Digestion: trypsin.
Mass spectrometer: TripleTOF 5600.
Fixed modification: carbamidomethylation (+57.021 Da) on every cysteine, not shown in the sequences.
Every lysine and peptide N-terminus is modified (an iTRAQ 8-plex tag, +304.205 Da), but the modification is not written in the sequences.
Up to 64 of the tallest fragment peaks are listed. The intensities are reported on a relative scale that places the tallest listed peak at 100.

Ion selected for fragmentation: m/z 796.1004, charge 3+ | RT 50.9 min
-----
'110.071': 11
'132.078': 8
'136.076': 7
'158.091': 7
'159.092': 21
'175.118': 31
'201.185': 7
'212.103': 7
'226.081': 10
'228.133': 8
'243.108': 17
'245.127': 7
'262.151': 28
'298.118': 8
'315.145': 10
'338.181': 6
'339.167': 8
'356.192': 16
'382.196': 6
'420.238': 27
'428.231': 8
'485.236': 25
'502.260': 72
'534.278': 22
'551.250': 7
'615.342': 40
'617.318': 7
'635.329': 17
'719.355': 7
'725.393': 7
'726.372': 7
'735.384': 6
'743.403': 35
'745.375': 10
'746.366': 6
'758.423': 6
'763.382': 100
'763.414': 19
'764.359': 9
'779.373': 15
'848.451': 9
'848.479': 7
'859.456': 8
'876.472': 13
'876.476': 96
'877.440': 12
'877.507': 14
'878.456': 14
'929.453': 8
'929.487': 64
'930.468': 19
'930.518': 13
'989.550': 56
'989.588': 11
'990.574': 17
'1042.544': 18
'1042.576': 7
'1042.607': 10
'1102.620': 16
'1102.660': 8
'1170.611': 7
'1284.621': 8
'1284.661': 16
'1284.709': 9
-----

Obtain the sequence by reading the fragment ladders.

The precursor appears at m/z 796.1004 with charge 3+; its neutral mass is 2385.279 Da.

y fragments, read from the C-terminus, starting with one water and one proton (19.018):
y1 175.118: +156.100 = R
y? 502.260: +327.142 = an unresolved gap
y? 615.342: +113.082 = L/I
y? 743.403: +128.061 = Q
y? 929.487: +186.084 = W
y? 1042.576: +113.089 = L/I
y? 1284.661: +242.085 = a gap, perhaps N + Q
Beyond the last y ion, up to the whole peptide (MH+): 1101.63 = an unresolved gap

b-ion ladder, read starting at the N-terminus, from a single proton (1.007):
b1 420.238: +419.231 = D with the terminal +304.21
b2 534.278: +114.040 = N
b3 635.329: +101.051 = T
b4 763.382: +128.053 = Q
b5 876.472: +113.090 = L/I
b6 989.550: +113.078 = L/I

From b 989.550, y 1284.661 and the neutral mass: 113.08 = L/I

So far the sequence reads DNTQLLL<gap 242.085>LWQL<gap 327.142>R, with masses in place of the unread parts. L = Leu or Ile.

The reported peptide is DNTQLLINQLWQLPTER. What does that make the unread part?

Gap 242.085 -> NQ (242.102)
Gap 327.142 -> PTE (327.143)
The peptide's calculated mass is 2385.296 Da.

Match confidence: 99%
Fragment matches: {"y1-NH3": 158.091, "immonium W": 159.092, "y1": 175.118, "IN internal": 228.133, "NQ internal": 243.108, "WQ internal": 315.145, "INQ internal": 356.192, "b1": 420.238, "QLW internal": 428.231, "y4-NH3": 485.236, "y4": 502.260, "b2": 534.278, "y5": 615.342, "b3-H2O": 617.318, "b3": 635.329, "y6-H2O": 725.393, "y6-NH3": 726.372, "y6": 743.403, "b4-H2O": 745.375, "b4-NH3": 746.366, "b4": 763.382, "a5": 848.479, "b5-NH3": 859.456, "b5": 876.472, "y7": 929.487, "b6": 989.550, "y8": 1042.576, "y9": 1170.611, "y10": 1284.661}